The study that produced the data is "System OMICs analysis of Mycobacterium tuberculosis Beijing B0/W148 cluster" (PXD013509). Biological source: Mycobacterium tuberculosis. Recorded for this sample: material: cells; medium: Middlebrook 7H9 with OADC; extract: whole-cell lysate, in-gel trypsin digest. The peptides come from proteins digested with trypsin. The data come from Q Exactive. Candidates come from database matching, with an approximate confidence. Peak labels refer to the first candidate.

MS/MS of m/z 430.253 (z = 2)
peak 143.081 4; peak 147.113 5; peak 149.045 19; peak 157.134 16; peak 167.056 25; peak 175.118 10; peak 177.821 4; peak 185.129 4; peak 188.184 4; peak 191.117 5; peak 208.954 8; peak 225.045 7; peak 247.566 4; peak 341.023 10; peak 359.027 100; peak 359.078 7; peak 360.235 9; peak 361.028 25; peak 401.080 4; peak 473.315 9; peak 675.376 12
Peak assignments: y1 +R at 175.118 | y3 +GK at 360.235 | y4 +L at 473.315 | y6 +SD at 675.376 | b2 +AL at 185.129 | a2 at 157.134
Putative peptide: ALSDLGKR
How sure: 99%
Formula: C36H66N12O12; Theoretical neutral mass: 858.4923 Da; Intensity explained: 21%; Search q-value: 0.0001; Species: Mycobacterium tuberculosis; Measured neutral mass: 858.491 Da; Order not shown by the fragments: A1-L2, S3-D4, G6-K7